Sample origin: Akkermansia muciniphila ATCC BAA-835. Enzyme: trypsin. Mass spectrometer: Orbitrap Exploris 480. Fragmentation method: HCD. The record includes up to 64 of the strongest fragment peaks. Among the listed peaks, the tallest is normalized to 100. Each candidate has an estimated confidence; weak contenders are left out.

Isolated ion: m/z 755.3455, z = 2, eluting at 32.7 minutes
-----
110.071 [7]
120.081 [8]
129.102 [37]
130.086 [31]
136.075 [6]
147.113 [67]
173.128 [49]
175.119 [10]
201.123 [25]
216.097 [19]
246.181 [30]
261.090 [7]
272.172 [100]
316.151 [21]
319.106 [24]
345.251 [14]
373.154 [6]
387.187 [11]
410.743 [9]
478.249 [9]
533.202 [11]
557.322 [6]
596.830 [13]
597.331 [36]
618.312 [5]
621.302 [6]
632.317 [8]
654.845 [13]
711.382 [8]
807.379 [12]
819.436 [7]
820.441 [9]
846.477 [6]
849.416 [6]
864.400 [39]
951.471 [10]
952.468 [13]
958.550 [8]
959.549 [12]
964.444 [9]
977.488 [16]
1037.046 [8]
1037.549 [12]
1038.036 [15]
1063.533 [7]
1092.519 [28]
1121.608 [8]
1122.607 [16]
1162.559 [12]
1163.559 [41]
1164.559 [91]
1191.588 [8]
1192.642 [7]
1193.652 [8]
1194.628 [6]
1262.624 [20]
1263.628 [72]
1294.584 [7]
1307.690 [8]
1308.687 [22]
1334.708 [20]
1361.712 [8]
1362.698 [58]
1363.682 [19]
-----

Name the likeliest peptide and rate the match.
TNCVDIGWAYDPR, probability 0.99

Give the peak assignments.
175.12 -> y1 | 272.17 -> y2 | 621.30 -> y5 | 807.38 -> y6 | 864.40 -> y7 | 977.49 -> y8 | 1092.52 -> y9 | 1191.59 -> y10 | 1294.58 -> y11 | 216.10 -> b2 | 319.11 -> b3 | 533.20 -> b5 | 136.08 -> imm. Y
Apparently also in the isolation window: SLDAYLRMPDVVK (2+, m/z 753.90): 147.11 -> y1 | 201.12 -> b2 | 246.18 -> y2 | 316.15 -> b3 | 345.25 -> y3 | 387.19 -> b4 | 819.44 -> b7 | 1162.56 -> b10